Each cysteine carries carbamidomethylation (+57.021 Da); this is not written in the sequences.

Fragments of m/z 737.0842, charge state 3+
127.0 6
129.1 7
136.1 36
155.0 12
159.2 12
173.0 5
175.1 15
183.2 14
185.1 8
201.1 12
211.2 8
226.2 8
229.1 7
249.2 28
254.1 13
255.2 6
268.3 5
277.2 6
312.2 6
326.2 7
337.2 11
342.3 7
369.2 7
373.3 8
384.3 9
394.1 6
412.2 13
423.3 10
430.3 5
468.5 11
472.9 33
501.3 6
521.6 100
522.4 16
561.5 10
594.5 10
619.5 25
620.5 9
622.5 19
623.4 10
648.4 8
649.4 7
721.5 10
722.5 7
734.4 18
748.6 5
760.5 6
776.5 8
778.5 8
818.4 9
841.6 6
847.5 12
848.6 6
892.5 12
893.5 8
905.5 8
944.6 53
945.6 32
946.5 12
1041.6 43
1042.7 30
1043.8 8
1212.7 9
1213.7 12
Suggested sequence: LYPGVTGPLVGNPPIDFVVVR (0.90)
Formula: C105H165N25O27
Error: +0.0 ppm
Source protein: 3-isopropylmalate dehydrogenase (leuB, I7G821)
Protein positions: 105-125
Assignments:
127.0 6 unknown
129.1 7 unknown
136.1 36 imm Y
155.0 12 unknown
159.2 12 unknown
173.0 5 unknown
175.1 15 y1
183.2 14 unknown
185.1 8 unknown
201.1 12 unknown
211.2 8 unknown
226.2 8 unknown
229.1 7 unknown
249.2 28 a2
254.1 13 unknown
255.2 6 unknown
268.3 5 unknown
277.2 6 b2
312.2 6 unknown
326.2 7 unknown
337.2 11 unknown
342.3 7 unknown
369.2 7 unknown
373.3 8 y3
384.3 9 unknown
394.1 6 unknown
412.2 13 unknown
423.3 10 unknown
430.3 5 unknown
468.5 11 unknown
472.9 33 y8^2+
501.3 6 unknown
521.6 100 y9^2+
522.4 16 unknown
561.5 10 unknown
594.5 10 unknown
619.5 25 y5
620.5 9 y5 13C
622.5 19 unknown
623.4 10 unknown
648.4 8 unknown
649.4 7 unknown
721.5 10 unknown
722.5 7 unknown
734.4 18 y6
748.6 5 unknown
760.5 6 unknown
776.5 8 unknown
778.5 8 unknown
818.4 9 unknown
841.6 6 unknown
847.5 12 y7
848.6 6 y7 13C
892.5 12 unknown
893.5 8 unknown
905.5 8 unknown
944.6 53 y8
945.6 32 y8 13C
946.5 12 unknown
1041.6 43 y9
1042.7 30 y9 13C
1043.8 8 unknown
1212.7 9 y11
1213.7 12 unknown

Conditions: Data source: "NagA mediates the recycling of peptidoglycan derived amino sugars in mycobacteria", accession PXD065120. Species sampled: Mycolicibacterium smegmatis. The sample: material: whole cells; medium: Middlebrook 7H9; time: mid-exponential phase (OD600 0.8); genotype: wild type. Enzymatic digestion was performed using trypsin. The mass spectrometer was Orbitrap Fusion. Fragment masses are of low resolution, good to about 0.5 m/z.